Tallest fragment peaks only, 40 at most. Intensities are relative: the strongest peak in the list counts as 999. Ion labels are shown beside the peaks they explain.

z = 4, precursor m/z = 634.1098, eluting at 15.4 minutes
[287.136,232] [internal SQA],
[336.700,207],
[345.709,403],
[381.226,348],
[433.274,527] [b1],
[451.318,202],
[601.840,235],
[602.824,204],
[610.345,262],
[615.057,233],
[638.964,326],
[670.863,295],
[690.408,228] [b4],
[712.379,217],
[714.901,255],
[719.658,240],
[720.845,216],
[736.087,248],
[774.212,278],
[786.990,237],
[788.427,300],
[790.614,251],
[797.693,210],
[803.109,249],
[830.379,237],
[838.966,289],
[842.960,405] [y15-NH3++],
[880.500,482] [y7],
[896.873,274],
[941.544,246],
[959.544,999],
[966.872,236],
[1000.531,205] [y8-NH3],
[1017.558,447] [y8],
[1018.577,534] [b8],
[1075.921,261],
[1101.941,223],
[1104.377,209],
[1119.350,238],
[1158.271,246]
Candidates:
1. [+304.2071]-QVSAAASVVSQALHDLLQHVR, fairly high, 90%
Chemical formula: C104[13C]7H186N32[15N]2O33; Precursor error: +0.2 ppm; Share of listed intensity explained: 26%; Bond coverage: 5 of 20; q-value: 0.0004; Protein's organism: Homo sapiens; Measured neutral mass: 2532.410 Da

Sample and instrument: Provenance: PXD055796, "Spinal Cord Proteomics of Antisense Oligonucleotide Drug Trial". The sample comes from Homo sapiens. Sample conditions: run type: fraction series; material: spinal cord tissue; extract: high-pH reversed-phase peptide fraction; fraction: 49. Proteins were proteolysed with trypsin. These are HCD spectra acquired on Orbitrap Astral.